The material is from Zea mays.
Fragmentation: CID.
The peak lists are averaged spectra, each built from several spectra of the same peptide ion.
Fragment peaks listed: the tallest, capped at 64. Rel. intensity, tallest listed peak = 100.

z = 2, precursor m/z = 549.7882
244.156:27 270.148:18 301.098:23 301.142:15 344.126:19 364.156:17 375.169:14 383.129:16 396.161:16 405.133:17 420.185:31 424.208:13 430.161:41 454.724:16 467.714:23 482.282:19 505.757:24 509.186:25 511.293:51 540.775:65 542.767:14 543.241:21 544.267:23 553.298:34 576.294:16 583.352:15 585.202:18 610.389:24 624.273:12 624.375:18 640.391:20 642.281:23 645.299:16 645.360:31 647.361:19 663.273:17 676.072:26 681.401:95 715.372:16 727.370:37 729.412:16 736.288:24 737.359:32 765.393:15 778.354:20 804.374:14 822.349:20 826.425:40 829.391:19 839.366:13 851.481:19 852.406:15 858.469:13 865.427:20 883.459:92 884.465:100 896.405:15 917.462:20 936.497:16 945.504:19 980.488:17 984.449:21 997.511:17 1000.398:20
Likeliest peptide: TNW[Oxidation]GIGHGLK 0.99
Intensity explained: 35%
Protein: Photosystem I P700 chlorophyll a apoprotein A1 (psaA, P04966)
Location: 312-321
Residues the ladder does not order: H7-G8, L9-K10
Annotation:
884.465,y(8) iso1
681.401,y(7)
883.459,y(8)
540.775,precursor-H2O^2
511.293,y(5)
420.185,b(8)^2
467.714,b(9)-H2O^2
822.349,b(8)-NH3
624.375,y(6)
980.488,y(9)-NH3
997.511,y(9)
645.299,b(6)
839.366,b(8)